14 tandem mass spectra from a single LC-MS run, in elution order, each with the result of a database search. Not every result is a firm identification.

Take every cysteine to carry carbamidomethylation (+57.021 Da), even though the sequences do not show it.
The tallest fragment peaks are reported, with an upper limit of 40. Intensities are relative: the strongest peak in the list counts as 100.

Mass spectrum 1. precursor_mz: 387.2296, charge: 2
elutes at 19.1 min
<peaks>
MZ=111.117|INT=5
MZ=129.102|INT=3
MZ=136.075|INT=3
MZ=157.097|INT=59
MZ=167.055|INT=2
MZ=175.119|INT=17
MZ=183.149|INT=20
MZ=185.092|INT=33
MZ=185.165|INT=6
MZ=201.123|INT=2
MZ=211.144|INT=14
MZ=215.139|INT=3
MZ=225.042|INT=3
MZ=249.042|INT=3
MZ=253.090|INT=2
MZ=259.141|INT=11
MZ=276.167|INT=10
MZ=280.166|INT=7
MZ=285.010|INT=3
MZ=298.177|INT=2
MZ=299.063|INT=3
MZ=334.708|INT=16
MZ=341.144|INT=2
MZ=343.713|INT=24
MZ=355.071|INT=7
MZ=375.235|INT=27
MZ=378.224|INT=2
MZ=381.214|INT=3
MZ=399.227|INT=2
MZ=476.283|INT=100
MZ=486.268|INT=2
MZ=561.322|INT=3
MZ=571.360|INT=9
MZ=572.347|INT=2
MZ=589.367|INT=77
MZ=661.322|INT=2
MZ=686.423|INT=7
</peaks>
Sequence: SPLTVTR (fairly high, 95%)
Share of listed intensity explained: 90%
Bonds covered: 6 of 6
What each peak is: 157.097 -> a2 | 175.119 -> y1 | 183.149 -> PL-28 internal | 185.092 -> b2 | 201.123 -> TV internal | 211.144 -> PL internal | 215.139 -> LT internal | 259.141 -> y2-17 | 276.167 -> y2 | 280.166 -> b3-18 | 298.177 -> b3 | 334.708 -> y6-18^2+ | 343.713 -> y6^2+ | 375.235 -> y3 | 378.224 -> p-18^2+ | 381.214 -> b4-18 | 399.227 -> b4 | 476.283 -> y4 | 571.360 -> y5-18 | 589.367 -> y5 | 686.423 -> y6

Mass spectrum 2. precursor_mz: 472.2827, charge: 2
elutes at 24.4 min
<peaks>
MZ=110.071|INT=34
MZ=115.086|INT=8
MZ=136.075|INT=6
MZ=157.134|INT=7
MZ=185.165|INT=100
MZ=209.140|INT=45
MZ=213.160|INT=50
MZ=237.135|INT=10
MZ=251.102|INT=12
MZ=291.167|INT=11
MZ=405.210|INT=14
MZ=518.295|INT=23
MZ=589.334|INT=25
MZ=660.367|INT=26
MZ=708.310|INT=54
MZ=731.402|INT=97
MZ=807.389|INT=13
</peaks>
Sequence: VLAAALNSGK (high, 99%)
Share of listed intensity explained: 65%
Bonds covered: 6 of 9
What each peak is: 185.165 -> a2 | 213.160 -> b2 | 291.167 -> y3 | 405.210 -> y4 | 518.295 -> y5 | 589.334 -> y6 | 660.367 -> y7 | 731.402 -> y8

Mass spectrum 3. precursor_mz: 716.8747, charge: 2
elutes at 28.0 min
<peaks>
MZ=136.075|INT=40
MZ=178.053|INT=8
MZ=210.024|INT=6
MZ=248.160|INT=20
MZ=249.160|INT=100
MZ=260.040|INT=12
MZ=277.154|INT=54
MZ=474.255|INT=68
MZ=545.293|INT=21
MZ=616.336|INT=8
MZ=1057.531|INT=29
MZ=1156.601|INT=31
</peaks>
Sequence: YIVGGAQQAAPETK (fairly high, 90%)
Share of listed intensity explained: 94%
Bonds covered: 6 of 13
What each peak is: 136.075 -> imm(Y) | 248.160 -> y2 | 249.160 -> a2 | 277.154 -> b2 | 474.255 -> y4 | 545.293 -> y5 | 616.336 -> y6 | 1057.531 -> y11 | 1156.601 -> y12

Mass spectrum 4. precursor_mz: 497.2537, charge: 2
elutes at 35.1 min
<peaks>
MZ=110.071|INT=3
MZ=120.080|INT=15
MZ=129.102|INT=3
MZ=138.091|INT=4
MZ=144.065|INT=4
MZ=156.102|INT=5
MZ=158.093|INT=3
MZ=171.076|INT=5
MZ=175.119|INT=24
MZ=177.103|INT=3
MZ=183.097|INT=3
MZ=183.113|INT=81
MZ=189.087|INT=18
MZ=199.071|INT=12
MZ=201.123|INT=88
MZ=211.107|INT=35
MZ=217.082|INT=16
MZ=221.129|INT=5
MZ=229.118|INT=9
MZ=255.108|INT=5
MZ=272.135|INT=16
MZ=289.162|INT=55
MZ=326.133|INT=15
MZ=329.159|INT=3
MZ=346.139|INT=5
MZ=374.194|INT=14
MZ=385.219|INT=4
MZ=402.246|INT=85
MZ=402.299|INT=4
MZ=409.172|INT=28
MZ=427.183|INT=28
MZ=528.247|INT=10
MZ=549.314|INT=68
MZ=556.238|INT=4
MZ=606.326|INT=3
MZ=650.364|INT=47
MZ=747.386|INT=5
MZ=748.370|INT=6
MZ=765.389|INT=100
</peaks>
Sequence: EVDTFINR (high, 98%)
Share of listed intensity explained: 78%
Bonds covered: 6 of 7
What each peak is: 120.080 -> imm(F) | 158.093 -> y1-17 | 175.119 -> y1 | 189.087 -> DT-28 internal | 199.071 -> DT-18 internal | 201.123 -> a2 | 211.107 -> b2-18 | 217.082 -> DT internal | 229.118 -> b2 | 272.135 -> y2-17 | 289.162 -> y2 | 326.133 -> b3-18 | 374.194 -> y6-18^2+ | 385.219 -> y3-17 | 402.246 -> y3 | 427.183 -> b4-18 | 549.314 -> y4 | 650.364 -> y5 | 765.389 -> y6

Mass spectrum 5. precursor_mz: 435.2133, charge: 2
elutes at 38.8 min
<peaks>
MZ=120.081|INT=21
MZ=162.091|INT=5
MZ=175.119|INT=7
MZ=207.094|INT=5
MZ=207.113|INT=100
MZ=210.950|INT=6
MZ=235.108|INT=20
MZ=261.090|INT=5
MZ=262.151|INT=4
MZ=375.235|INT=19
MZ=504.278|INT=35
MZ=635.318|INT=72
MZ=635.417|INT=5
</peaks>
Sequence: SFMEISR (fairly high, 95%)
Share of listed intensity explained: 93%
Bonds covered: 5 of 6
What each peak is: 120.081 -> imm(F) | 175.119 -> y1 | 207.113 -> a2 | 235.108 -> b2 | 261.090 -> ME internal | 262.151 -> y2 | 375.235 -> y3 | 504.278 -> y4 | 635.318 -> y5

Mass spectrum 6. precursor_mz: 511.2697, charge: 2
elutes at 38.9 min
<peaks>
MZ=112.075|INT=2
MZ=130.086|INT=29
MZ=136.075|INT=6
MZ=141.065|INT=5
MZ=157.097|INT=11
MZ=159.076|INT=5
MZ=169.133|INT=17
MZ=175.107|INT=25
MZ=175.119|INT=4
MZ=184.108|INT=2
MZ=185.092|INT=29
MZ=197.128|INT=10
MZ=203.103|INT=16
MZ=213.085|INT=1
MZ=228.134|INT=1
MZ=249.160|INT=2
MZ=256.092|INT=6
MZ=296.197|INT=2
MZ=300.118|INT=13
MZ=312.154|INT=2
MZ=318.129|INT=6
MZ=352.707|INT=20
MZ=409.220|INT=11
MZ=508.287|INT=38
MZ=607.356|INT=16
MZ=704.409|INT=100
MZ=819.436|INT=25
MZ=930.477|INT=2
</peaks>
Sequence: TTDPVVSFR (high, 99%)
Share of listed intensity explained: 83%
Bonds covered: 6 of 8
What each peak is: 169.133 -> PV-28 internal | 175.107 -> a2 | 175.119 -> y1 | 185.092 -> b2-18 | 197.128 -> PV internal | 203.103 -> b2 | 213.085 -> DP internal | 296.197 -> PVV internal | 300.118 -> b3-18 | 312.154 -> DPV internal | 318.129 -> b3 | 352.707 -> y6^2+ | 409.220 -> y3 | 508.287 -> y4 | 607.356 -> y5 | 704.409 -> y6 | 819.436 -> y7

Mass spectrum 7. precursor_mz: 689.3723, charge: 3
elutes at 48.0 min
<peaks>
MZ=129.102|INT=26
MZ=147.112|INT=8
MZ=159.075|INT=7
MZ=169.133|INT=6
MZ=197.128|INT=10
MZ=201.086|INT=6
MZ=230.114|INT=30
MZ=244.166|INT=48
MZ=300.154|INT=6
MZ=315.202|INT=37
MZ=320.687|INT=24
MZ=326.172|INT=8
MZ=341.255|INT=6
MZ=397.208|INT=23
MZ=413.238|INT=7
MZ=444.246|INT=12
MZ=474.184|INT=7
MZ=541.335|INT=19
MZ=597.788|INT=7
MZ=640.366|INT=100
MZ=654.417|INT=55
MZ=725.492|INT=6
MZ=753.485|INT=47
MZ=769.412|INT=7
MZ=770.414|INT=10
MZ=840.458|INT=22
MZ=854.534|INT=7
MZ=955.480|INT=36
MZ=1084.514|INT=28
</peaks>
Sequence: KLVEAIVTQEDAEPVEAPK (high, 99%)
Share of listed intensity explained: 94%
Bonds covered: 13 of 18
What each peak is: 129.102 -> y1-18 | 147.112 -> y1 | 169.133 -> PV-28 internal | 197.128 -> PV internal | 201.086 -> EA internal | 230.114 -> TQ internal | 244.166 -> y2 | 300.154 -> VEA internal | 315.202 -> y3 | 320.687 -> y6^2+ | 326.172 -> EPV internal | 341.255 -> b3 | 397.208 -> AEPV internal | 413.238 -> LVEA internal | 444.246 -> y4 | 474.184 -> TQED internal | 541.335 -> b5 | 597.788 -> y11-18^2+ | 640.366 -> y6 | 654.417 -> b6 | 725.492 -> a7 | 753.485 -> b7 | 769.412 -> y7 | 854.534 -> b8 | 955.480 -> y9 | 1084.514 -> y10

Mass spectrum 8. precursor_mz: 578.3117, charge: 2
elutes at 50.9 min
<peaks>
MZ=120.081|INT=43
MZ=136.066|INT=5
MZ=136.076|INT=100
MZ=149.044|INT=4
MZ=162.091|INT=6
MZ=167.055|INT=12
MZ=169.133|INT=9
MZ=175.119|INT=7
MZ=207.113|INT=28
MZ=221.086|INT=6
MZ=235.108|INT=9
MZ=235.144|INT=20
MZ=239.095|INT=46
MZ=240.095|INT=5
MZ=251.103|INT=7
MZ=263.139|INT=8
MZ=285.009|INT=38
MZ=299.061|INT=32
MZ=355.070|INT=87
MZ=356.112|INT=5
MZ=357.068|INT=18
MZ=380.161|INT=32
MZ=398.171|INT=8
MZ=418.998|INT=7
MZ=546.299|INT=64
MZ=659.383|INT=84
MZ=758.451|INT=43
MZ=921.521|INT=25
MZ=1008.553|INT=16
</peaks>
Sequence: FSYVLGNTVR (high, 98%)
Share of listed intensity explained: 64%
Bonds covered: 6 of 9
What each peak is: 120.081 -> imm(F) | 136.076 -> imm(Y) | 175.119 -> y1 | 207.113 -> a2 | 235.108 -> b2 | 235.144 -> YV-28 internal | 251.103 -> SY internal | 263.139 -> YV internal | 380.161 -> b3-18 | 398.171 -> b3 | 546.299 -> y5 | 659.383 -> y6 | 758.451 -> y7 | 921.521 -> y8 | 1008.553 -> y9

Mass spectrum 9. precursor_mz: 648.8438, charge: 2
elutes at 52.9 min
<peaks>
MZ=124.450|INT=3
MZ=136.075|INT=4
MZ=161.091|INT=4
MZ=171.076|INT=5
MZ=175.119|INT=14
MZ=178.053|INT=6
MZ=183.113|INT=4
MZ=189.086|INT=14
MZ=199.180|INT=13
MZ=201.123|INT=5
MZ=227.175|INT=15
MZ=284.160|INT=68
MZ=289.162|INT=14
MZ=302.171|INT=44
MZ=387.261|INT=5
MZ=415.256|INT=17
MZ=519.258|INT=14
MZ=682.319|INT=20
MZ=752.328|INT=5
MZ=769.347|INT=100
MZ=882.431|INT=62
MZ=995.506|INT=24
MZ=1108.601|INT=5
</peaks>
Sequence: TSLLISYTENR (high, 99%)
Share of listed intensity explained: 98%
Bonds covered: 8 of 10
What each peak is: 136.075 -> imm(Y) | 161.091 -> a2 | 171.076 -> b2-18 | 175.119 -> y1 | 183.113 -> SL-18 internal | 189.086 -> b2 | 199.180 -> LL-28 internal | 201.123 -> SL internal | 227.175 -> LL internal | 284.160 -> b3-18 | 289.162 -> y2 | 302.171 -> b3 | 387.261 -> a4 | 415.256 -> b4 | 519.258 -> y4 | 682.319 -> y5 | 752.328 -> y6-17 | 769.347 -> y6 | 882.431 -> y7 | 995.506 -> y8 | 1108.601 -> y9

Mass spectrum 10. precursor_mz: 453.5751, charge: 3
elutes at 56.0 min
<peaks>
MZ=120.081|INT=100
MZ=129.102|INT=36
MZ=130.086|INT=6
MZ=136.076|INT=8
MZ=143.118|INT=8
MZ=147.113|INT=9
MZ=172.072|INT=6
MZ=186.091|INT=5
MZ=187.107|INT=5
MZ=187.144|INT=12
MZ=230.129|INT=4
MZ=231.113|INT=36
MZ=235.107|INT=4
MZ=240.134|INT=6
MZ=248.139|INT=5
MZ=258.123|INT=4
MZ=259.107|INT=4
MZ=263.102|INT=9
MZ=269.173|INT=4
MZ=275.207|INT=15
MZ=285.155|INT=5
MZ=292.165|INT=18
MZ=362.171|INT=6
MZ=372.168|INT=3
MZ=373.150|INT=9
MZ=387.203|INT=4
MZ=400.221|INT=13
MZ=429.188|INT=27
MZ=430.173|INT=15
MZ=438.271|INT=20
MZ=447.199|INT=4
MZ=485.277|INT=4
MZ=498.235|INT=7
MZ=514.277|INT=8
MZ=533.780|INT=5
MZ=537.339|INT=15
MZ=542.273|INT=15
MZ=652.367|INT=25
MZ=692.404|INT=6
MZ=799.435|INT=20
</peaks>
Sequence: QFNGLFDVYKK (high, 99%)
Share of listed intensity explained: 80%
Bonds covered: 8 of 10
What each peak is: 120.081 -> imm(F) | 129.102 -> y1-18 | 130.086 -> y1-17 | 136.076 -> imm(Y) | 147.113 -> y1 | 172.072 -> NG internal | 235.107 -> FD-28 internal | 248.139 -> a2 | 258.123 -> b2-18 | 259.107 -> b2-17 | 263.102 -> FD internal | 269.173 -> y4^2+ | 275.207 -> y2 | 285.155 -> NGL internal | 292.165 -> YK internal | 362.171 -> FDV internal | 372.168 -> b3-18 | 373.150 -> b3-17 | 400.221 -> y6^2+ | 429.188 -> b4-18 | 430.173 -> b4-17 | 438.271 -> y3 | 447.199 -> b4 | 485.277 -> y8^2+ | 533.780 -> y9-17^2+ | 537.339 -> y4 | 542.273 -> b5-18 | 652.367 -> y5 | 799.435 -> y6

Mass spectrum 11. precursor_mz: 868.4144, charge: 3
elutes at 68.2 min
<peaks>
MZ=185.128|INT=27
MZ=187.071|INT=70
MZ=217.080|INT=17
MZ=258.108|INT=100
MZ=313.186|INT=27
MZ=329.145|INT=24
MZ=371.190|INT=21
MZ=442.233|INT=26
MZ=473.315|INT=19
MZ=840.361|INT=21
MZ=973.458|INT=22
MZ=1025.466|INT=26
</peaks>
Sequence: GEAIALGIAQMSTADMASCDHGVVAK (low, 60%)
What each peak is: 185.128 -> AI internal | 187.071 -> b2 | 258.108 -> b3 | 313.186 -> IAQ internal | 371.190 -> b4 | 442.233 -> b5 | 840.361 -> y16^2+ | 1025.466 -> y10-18

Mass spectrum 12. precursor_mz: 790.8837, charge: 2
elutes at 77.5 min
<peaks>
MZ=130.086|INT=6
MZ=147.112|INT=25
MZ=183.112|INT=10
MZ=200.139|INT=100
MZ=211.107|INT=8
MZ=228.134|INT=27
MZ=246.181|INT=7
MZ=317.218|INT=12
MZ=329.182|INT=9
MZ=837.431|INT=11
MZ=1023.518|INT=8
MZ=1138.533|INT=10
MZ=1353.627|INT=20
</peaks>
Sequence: NLTNDWEDYLAVK (high, 99%)
Share of listed intensity explained: 96%
Bonds covered: 8 of 12
What each peak is: 130.086 -> y1-17 | 147.112 -> y1 | 200.139 -> a2 | 211.107 -> b2-17 | 228.134 -> b2 | 246.181 -> y2 | 317.218 -> y3 | 329.182 -> b3 | 837.431 -> y7 | 1023.518 -> y8 | 1138.533 -> y9 | 1353.627 -> y11

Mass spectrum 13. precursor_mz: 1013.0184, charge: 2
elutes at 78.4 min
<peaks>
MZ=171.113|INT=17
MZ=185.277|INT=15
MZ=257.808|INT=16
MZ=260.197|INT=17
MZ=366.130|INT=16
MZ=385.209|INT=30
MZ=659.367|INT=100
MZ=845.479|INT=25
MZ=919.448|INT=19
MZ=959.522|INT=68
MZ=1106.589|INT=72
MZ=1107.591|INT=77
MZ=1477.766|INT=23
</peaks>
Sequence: LGVDYSANVFNSVGNEVLK (fairly high, 90%)
Share of listed intensity explained: 94%
Bonds covered: 8 of 18
What each peak is: 171.113 -> b2 | 260.197 -> y2 | 366.130 -> DYS internal | 385.209 -> b4 | 659.367 -> y6 | 845.479 -> y8 | 919.448 -> b9 | 959.522 -> y9 | 1106.589 -> y10 | 1107.591 -> y10 isotope | 1477.766 -> y14

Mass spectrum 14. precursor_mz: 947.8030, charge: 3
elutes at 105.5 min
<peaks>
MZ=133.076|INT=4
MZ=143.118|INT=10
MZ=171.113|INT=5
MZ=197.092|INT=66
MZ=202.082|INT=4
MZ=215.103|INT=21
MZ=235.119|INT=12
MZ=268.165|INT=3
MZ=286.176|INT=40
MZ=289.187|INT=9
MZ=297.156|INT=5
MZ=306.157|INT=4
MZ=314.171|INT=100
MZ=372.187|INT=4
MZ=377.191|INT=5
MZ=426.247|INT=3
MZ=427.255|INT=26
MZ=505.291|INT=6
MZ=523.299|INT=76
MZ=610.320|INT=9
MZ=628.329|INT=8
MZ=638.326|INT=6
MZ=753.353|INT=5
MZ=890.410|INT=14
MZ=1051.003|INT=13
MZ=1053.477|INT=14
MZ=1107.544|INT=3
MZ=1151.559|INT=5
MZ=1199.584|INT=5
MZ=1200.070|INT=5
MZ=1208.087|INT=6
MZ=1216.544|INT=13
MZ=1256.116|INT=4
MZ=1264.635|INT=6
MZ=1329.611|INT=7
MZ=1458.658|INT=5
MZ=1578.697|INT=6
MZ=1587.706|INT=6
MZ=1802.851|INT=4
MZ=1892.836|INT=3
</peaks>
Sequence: [Acetyl]-TAVLNSLGLETLEELYYHDDPHAAK (high, 99%)
Share of listed intensity explained: 92%
Bonds covered: 16 of 24
What each peak is: 143.118 -> AV-28 internal | 171.113 -> AV internal | 197.092 -> b2-18 | 202.082 -> NS internal | 215.103 -> b2 | 235.119 -> PH internal | 286.176 -> a3 | 289.187 -> y3 | 306.157 -> PHA internal | 314.171 -> b3 | 372.187 -> NSLG internal | 377.191 -> PHAA internal | 426.247 -> y4 | 427.255 -> b4 | 523.299 -> y5 | 610.320 -> b6-18 | 628.329 -> b6 | 638.326 -> y6 | 753.353 -> y7 | 890.410 -> y8 | 1051.003 -> y18^2+ | 1053.477 -> y9 | 1107.544 -> y19^2+ | 1199.584 -> b21-18^2+ | 1200.070 -> b21-17^2+ | 1208.087 -> y21^2+ | 1216.544 -> y10 | 1256.116 -> y22-17^2+ | 1329.611 -> y11 | 1458.658 -> y12 | 1587.706 -> y13

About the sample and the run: Recorded for this sample: organism: Medusavirus; material: purified virus particles; extract: whole virion proteins, tryptic digest; genome: AP018495. Digestion protease: trypsin. Analysis was carried out on Q Exactive Plus.